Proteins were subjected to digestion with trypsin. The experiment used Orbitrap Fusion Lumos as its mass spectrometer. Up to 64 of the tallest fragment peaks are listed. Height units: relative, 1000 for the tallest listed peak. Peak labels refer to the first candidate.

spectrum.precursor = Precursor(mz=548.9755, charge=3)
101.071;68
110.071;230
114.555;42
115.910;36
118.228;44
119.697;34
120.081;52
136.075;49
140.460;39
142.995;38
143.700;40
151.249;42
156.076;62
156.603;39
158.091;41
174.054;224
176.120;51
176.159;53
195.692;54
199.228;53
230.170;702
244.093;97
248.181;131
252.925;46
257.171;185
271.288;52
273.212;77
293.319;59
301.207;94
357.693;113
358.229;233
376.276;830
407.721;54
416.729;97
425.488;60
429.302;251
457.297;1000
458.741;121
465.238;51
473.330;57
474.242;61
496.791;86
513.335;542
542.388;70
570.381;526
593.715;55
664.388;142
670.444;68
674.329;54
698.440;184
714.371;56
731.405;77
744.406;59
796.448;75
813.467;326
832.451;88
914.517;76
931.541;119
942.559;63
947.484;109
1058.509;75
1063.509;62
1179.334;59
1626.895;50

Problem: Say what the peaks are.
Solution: 376.276 is y1; 513.335 is y2; 257.171 is y2 2+; 731.405 is y3; 832.451 is y4; 416.729 is y4 2+; 947.484 is y5; 474.242 is y5 2+; 301.207 is b1; 358.229 is b2; 457.297 is b3; 570.381 is b4; 698.440 is b5; 813.467 is b6; 914.517 is b7; 714.371 is y3-NH3; 357.693 is y3-NH3 2+; 407.721 is y4-H2O 2+; 465.238 is y5-H2O 2+; 1058.509 is y6-NH3; 273.212 is a1; 429.302 is a3; 542.388 is a4; 670.444 is a5; 244.093 is int. QD; 101.071 is immonium Q; 110.071 is immonium H; 230.170 is intact tag

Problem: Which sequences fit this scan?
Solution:
  [+229.1629]-AGVIQDTW[+31.9898]HK[+229.1629] (confidence 90%)

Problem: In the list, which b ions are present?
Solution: b1, b2, b3, b4, b5, b6 and b7.

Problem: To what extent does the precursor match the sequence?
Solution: The theoretical m/z is 548.9752, which gives an error of +0.6 ppm.